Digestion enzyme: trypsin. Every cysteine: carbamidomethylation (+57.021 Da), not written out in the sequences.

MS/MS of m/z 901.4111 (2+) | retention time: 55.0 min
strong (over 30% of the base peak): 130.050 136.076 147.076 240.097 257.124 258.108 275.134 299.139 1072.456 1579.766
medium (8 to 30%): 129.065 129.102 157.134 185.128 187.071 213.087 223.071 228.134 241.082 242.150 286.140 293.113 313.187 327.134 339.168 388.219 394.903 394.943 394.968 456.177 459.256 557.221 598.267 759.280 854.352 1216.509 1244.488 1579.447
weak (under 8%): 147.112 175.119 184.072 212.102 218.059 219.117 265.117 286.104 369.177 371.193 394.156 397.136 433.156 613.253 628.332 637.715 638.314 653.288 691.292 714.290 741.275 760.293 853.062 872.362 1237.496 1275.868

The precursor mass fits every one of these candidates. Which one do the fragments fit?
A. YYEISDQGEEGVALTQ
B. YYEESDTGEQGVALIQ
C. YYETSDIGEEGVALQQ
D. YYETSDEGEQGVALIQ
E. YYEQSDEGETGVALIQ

The peptide is YYETSDIGEEGVALQQ (C).

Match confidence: 0.99
Identified fragments: {"y(1) +Q": 147.076, "y(2) +Q": 275.134, "y(3) +L": 388.219, "y(4) +A": 459.256, "b(2) +YY": 327.134, "b(3) +E": 456.177, "b(4) +T": 557.221, "b(6) +SD": 759.280, "b(7) +I": 872.362, "b(11)": 1244.488, "y(1)-H2O": 129.065, "y(1)-NH3": 130.050, "y(2)-H2O": 257.124, "y(2)-NH3": 258.108, "y(3)-NH3": 371.193, "b(6)-H2O": 741.275, "b(7)-H2O": 854.352, "a(2)": 299.139, "int(AL-CO)": 157.134, "int(AL)": 185.128, "int(GE)": 187.071, "int(GVA)": 228.134, "int(LQ)": 242.150, "int(YE-CO)": 265.117, "int(DIG)": 286.140, "int(YE)": 293.113, "int(ALQ)": 313.187, "int(ETSD)": 433.156, "Imm-Y": 136.076}